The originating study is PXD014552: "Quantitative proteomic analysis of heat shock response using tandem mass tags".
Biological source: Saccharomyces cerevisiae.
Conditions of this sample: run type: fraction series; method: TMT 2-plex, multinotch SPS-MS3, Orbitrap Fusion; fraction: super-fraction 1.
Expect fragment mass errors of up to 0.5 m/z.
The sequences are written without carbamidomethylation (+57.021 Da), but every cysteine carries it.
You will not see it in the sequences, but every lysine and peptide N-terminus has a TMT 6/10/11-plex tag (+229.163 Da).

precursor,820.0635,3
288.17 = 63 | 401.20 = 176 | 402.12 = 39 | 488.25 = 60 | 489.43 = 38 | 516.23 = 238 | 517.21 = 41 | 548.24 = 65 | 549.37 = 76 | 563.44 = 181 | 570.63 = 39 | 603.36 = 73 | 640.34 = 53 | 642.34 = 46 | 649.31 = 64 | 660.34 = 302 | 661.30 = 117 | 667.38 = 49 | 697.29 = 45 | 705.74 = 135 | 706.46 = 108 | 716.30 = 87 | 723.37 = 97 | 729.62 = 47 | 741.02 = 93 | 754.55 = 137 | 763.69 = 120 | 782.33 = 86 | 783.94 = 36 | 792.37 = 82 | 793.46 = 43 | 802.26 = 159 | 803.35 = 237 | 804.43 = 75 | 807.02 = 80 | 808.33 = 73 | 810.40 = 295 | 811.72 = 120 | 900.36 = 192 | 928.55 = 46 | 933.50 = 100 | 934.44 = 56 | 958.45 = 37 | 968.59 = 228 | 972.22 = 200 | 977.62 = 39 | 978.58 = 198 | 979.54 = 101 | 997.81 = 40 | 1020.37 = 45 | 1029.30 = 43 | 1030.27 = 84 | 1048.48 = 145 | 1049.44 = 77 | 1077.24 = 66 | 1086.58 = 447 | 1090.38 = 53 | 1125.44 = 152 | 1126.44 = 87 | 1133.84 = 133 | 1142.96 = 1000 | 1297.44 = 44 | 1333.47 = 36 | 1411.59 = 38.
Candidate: FGDSSSPAFGDLDLCGSDLIR - high
Mods: only the fixed ones | Mass error: +0.1 ppm | Explained intensity: 70% | From protein: Methylenetetrahydrofolate reductase 2 (MET13, P53128) | Location: 358-378
Ion assignments:
1142.96	b20^2
660.34	y6
810.40	b6
516.23	y4
803.35	y7-NH3
972.22	b17^2
978.58	b8
900.36	b15^2
563.44	b9^2
401.20	y3
1125.44	b9
1048.48	y9
754.55	b13-H2O^2
705.74	b12^2
763.69	b13^2
661.30	y6 13C
979.54	b8 13C
933.50	y8
723.37	b5
741.02	y13^2
1126.44	b9 13C
782.33	a6
792.37	b6-H2O
1049.44	y9 13C
549.37	b3
804.43	y7-NH3 13C
603.36	y5
649.31	b11^2
288.17	y2
934.44	y8 13C
640.34	b11-H2O^2
667.38	y12^2
928.55	b16^2
642.34	y6-H2O
1297.44	b11
793.46	b6-H2O 13C
517.21	y4 13C
402.12	y3 13C